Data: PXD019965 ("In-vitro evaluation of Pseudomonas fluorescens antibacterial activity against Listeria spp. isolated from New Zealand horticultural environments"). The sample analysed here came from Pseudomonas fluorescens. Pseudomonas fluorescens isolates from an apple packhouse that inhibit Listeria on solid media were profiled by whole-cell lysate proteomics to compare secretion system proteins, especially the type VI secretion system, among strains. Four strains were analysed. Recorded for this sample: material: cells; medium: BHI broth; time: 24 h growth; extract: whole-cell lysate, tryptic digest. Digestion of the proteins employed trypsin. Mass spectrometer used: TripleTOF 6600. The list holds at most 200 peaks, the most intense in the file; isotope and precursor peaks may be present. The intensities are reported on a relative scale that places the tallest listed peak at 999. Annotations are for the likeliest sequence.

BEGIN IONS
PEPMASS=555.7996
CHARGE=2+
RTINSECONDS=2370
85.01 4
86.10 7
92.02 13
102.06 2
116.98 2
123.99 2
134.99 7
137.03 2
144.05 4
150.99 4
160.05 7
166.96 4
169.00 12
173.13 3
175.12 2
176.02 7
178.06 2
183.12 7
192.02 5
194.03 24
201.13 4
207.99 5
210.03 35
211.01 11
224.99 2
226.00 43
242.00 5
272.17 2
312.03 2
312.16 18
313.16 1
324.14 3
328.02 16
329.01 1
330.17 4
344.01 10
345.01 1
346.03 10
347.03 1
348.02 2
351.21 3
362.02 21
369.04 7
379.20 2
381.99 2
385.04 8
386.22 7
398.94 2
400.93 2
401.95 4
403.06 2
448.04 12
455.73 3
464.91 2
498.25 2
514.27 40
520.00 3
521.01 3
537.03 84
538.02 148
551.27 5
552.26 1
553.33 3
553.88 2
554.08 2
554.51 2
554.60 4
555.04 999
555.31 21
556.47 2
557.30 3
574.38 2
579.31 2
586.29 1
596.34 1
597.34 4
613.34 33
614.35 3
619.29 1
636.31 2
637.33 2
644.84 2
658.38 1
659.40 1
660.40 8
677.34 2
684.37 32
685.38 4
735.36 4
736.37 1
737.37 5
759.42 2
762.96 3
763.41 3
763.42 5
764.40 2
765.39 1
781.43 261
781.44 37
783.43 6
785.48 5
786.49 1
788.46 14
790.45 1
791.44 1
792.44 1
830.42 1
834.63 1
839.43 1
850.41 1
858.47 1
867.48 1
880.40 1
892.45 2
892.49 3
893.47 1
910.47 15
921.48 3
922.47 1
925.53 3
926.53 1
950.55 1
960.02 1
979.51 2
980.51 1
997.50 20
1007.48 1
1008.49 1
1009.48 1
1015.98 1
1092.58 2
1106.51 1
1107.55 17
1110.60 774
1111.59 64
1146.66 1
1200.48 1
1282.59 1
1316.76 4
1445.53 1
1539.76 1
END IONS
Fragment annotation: 175.12 [y1]; 272.17 [y2]; 514.27 [y4]; 613.34 [y5]; 684.37 [y6]; 781.43 [y7]; 910.47 [y8]; 455.73 [y8++]; 997.50 [y9]; 201.13 [b2]; 330.17 [b3]; 498.25 [b5]; 839.43 [b8]; 764.40 [y7-NH3]; 892.45 [y8-H2O]; 183.12 [b2-H2O]; 312.16 [b3-H2O]; 579.31 [b6-H2O]; 173.13 [a2]; 86.10 [immonium L/I]; 102.06 [immonium E]; 614.35 [y5 M+1]; 685.38 [y6 M+1]
Candidate peptides:
1. LSEPAVQNPR: almost certain
Mods: none
Error: +1.6 ppm
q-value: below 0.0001